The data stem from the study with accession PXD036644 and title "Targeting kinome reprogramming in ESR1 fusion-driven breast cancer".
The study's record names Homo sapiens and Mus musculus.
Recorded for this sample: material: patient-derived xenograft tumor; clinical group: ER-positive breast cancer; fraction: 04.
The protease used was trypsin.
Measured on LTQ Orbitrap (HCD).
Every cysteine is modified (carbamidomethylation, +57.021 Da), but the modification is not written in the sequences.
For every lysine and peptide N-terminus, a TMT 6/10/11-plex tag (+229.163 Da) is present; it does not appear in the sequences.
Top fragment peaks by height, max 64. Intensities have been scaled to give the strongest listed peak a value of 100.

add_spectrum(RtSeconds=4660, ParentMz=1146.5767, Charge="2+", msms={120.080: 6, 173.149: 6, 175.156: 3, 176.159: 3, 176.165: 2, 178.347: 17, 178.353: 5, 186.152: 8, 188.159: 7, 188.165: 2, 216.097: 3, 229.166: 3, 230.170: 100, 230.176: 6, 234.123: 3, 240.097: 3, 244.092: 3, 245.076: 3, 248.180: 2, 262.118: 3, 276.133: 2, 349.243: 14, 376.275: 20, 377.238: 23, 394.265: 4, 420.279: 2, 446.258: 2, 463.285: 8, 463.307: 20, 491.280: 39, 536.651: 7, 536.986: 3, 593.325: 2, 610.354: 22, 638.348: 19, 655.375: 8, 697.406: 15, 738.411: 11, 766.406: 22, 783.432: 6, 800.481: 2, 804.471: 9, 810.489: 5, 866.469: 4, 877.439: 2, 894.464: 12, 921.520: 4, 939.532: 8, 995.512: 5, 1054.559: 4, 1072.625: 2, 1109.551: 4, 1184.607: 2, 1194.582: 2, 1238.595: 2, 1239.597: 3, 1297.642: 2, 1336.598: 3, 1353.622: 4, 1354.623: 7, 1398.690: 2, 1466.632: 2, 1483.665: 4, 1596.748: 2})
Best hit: FNFQQTNEDELSFSK, high, 99%
Error: -3.8 ppm; Backbone bonds with an ion: 13 of 14; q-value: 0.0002; Neutral mass: 2291.139 Da
Identified fragments:
- 376.275: y_1 +K
- 463.307: y_2 +S
- 697.406: y_4 +SF
- 810.489: y_5 +L
- 939.532: y_6 +E
- 1054.559: y_7 +D
- 1297.642: y_9 +NE
- 1398.690: y_10 +T
- 377.238: b_1 +F
- 491.280: b_2 +N
- 638.348: b_3 +F
- 766.406: b_4 +Q
- 894.464: b_5 +Q
- 995.512: b_6 +T
- 1109.551: b_7 +N
- 1238.595: b_8 +E
- 1353.622: b_9 +D
- 921.520: y_6-H2O
- 877.439: b_5-NH3
- 1336.598: b_9-NH3
- 349.243: a_1
- 463.285: a_2
- 610.354: a_3
- 738.411: a_4
- 866.469: a_5
- 216.097: internal-TN
- 234.123: internal-NF-CO
- 244.092: internal-NE
- 245.076: internal-ED
- 262.118: internal-NF
- 276.133: internal-FQ
- 120.080: Imm-F
- 230.170: cleaved tag
- 1354.623: b_9 M+1